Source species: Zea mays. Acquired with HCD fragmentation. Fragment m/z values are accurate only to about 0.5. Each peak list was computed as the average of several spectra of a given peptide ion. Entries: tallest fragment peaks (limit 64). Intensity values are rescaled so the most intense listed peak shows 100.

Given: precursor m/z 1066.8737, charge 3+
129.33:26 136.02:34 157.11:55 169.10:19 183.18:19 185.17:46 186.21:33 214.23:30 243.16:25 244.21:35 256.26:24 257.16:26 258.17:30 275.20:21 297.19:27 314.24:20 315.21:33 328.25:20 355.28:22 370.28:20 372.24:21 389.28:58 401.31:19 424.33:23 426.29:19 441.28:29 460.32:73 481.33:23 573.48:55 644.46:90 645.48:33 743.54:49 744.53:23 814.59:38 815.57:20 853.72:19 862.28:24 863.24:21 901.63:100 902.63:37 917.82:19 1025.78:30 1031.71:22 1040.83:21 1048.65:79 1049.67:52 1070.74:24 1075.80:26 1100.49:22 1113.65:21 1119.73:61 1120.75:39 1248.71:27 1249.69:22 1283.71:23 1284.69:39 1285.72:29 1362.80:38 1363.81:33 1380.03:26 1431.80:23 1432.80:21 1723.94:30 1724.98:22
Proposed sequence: AIANAGLESSRVDFYEINEAFSAVALANQK - very strong
Modifications: none
Theoretical neutral mass: 3197.5993 Da
Backbone bonds with an ion: 20 of 29
Residues the ladder does not order: A1-I2, G6-R11, V12-D13, Y15-E16, Q29-K30
Assignments:
129.33 26 ?
136.02 34 imm Y
157.11 55 a2
169.10 19 ?
183.18 19 ?
185.17 46 b2
186.21 33 ?
214.23 30 ?
243.16 25 ?
244.21 35 ?
256.26 24 b3
257.16 26 y2-18
258.17 30 ?
275.20 21 y2
297.19 27 ?
314.24 20 ?
315.21 33 ?
328.25 20 ?
355.28 22 ?
370.28 20 b4
372.24 21 y3-17 or y7^2+
389.28 58 y3
401.31 19 ?
424.33 23 b5-17
426.29 19 ?
441.28 29 b5
460.32 73 y4
481.33 23 b6-17
573.48 55 y5
644.46 90 y6
645.48 33 y6 M+1
743.54 49 y7
744.53 23 y7 M+1
814.59 38 y8
815.57 20 y8 M+1
853.72 19 b16-18^2+
862.28 24 ?
863.24 21 ?
901.63 100 y9
902.63 37 y9 M+1
917.82 19 ?
1025.78 30 ?
1031.71 22 b19-18^2+ or y10-17
1040.83 21 b19^2+
1048.65 79 y10
1049.67 52 y10 M+1
1070.74 24 b11
1075.80 26 ?
1100.49 22 ?
1113.65 21 ?
1119.73 61 y11
1120.75 39 y11 M+1
1248.71 27 y12
1249.69 22 y12 M+1
1283.71 23 ?
1284.69 39 b13
1285.72 29 b13 M+1
1362.80 38 y13
1363.81 33 y13 M+1
1380.03 26 y25^2+
1431.80 23 b14
1432.80 21 b14 M+1
1723.94 30 b16
1724.98 22 b16 M+1